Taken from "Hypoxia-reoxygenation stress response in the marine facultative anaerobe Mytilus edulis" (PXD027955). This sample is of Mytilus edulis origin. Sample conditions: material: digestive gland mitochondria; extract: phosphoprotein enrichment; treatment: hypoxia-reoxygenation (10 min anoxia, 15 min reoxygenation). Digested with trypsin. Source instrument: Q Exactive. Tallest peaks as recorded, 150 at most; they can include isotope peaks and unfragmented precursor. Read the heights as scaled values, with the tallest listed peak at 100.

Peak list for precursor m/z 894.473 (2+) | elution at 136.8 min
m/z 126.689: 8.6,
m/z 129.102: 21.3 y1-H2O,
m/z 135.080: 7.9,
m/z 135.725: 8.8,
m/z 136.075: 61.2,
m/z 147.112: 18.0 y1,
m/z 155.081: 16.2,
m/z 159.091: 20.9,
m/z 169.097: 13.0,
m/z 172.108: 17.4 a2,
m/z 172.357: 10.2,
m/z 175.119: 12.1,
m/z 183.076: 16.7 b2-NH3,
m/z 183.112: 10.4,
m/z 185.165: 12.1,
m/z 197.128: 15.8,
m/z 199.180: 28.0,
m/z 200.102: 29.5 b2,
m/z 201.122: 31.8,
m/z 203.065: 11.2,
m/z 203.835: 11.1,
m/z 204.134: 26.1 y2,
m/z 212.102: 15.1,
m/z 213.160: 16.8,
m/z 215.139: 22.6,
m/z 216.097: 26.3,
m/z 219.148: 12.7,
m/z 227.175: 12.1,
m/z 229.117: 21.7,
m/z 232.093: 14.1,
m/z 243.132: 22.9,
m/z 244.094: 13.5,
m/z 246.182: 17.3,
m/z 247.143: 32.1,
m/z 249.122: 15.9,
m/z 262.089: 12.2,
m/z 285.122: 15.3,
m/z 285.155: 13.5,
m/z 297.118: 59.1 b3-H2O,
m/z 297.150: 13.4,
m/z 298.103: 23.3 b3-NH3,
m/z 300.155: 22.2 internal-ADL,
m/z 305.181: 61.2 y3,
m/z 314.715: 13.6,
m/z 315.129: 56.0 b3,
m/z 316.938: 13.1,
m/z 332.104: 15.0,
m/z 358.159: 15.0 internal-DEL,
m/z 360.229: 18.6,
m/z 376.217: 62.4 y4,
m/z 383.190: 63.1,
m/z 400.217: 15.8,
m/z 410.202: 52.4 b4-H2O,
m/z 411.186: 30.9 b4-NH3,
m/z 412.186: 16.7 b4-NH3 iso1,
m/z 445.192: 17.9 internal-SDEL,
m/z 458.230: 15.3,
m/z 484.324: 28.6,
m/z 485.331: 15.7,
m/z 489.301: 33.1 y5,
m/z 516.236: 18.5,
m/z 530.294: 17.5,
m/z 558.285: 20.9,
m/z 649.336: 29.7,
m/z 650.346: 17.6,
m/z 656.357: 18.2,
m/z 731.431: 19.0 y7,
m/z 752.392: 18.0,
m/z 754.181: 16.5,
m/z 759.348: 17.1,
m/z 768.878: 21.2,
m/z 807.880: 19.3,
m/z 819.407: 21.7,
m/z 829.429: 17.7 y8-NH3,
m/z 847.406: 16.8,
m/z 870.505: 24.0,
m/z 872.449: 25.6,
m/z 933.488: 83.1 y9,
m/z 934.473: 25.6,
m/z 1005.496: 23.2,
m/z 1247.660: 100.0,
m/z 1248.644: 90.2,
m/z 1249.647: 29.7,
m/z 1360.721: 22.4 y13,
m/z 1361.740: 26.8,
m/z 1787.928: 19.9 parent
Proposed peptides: {"QADLLSQVSDELIATGK": 0.99}
Molecular formula: C76H130N20O29
Theoretical neutral mass: 1786.9313 Da
Explained intensity: 35%
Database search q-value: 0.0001
Protein's organism: Mytilus edulis
Order not shown by the fragments: Q1-A2, L5-V8, S9-D10, E11-L12